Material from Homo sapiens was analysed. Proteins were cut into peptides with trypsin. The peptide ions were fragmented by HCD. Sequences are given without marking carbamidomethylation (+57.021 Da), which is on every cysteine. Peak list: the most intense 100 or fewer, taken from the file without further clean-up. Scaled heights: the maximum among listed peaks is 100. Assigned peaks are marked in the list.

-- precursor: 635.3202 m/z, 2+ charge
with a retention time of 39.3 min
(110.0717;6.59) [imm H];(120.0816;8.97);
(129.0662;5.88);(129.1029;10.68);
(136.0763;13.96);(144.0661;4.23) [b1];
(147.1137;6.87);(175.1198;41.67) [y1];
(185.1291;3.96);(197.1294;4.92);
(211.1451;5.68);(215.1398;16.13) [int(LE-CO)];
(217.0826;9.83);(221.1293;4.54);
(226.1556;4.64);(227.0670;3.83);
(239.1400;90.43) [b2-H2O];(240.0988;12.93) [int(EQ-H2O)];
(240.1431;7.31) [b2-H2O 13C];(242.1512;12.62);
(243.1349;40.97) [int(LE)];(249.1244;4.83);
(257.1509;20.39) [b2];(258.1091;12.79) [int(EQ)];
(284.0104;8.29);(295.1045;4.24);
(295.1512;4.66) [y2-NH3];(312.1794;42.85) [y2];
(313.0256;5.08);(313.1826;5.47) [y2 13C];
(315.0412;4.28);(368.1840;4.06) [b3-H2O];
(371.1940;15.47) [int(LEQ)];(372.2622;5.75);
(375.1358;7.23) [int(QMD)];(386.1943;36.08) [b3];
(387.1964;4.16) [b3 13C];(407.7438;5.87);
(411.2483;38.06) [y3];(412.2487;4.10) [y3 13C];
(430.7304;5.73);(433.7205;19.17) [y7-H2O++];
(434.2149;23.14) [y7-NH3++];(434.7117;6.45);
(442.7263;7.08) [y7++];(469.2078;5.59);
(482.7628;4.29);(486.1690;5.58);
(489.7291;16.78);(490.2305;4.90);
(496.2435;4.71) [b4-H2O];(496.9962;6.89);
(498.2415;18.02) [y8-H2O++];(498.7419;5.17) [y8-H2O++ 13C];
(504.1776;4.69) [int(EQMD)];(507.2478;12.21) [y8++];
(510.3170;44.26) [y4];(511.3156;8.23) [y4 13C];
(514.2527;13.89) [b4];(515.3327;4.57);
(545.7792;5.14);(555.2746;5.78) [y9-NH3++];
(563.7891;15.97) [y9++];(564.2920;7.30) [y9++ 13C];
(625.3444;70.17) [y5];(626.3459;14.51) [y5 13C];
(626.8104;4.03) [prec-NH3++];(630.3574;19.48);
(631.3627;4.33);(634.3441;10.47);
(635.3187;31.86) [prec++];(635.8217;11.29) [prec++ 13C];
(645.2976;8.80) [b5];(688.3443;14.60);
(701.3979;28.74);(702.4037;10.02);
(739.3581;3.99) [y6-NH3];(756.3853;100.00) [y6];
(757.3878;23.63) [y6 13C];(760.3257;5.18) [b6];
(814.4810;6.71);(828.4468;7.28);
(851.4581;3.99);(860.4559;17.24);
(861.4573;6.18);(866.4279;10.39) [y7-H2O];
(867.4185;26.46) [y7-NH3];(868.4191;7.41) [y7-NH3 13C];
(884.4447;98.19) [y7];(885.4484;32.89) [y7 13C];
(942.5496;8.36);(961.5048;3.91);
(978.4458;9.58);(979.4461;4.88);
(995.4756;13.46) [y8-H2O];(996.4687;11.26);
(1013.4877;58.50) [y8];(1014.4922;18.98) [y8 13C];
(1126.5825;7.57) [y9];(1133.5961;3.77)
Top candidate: (ac)-TLEQMDVVHR
Match confidence: high
Other possibilities: n/a
PTMs: acetylation on the N-terminus; Formula: C53H88N16O18S; Bonds covered: 9 of 9; Protein: Dipeptidase 1 (DPEP1, P16444)